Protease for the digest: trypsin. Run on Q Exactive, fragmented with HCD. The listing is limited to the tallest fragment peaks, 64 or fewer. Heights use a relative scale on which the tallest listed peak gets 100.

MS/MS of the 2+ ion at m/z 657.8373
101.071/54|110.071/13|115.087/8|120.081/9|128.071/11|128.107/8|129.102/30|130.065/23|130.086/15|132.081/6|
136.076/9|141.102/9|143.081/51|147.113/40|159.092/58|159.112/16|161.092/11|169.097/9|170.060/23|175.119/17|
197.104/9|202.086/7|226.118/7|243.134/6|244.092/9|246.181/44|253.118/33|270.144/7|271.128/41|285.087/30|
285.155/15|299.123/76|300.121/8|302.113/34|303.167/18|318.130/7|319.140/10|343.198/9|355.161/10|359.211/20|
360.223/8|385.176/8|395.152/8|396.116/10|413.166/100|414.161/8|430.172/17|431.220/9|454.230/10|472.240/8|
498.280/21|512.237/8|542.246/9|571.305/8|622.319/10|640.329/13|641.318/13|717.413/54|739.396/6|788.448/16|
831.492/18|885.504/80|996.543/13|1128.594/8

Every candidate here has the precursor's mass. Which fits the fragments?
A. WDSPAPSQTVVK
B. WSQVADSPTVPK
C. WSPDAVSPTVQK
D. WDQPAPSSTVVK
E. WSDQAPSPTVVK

D; WDQPAPSSTVVK. Number of matched b and y ions: 4 for A, 2 for B, 2 for C, 9 for D and 3 for E.

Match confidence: confident
Annotated peaks: 101.07 -> Q immonium; 129.10 -> y1-H2O; 130.09 -> y1-NH3; 147.11 -> y1; 159.09 -> W immonium; 246.18 -> y2; 302.11 -> b2; 359.21 -> y7++; 430.17 -> b3; 472.24 -> int. PSSTV; 498.28 -> y10-H2O++; 571.31 -> int. PSSTVV; 717.41 -> y7; 788.45 -> y8; 885.50 -> y9; 996.54 -> y10-NH3; 1128.59 -> y11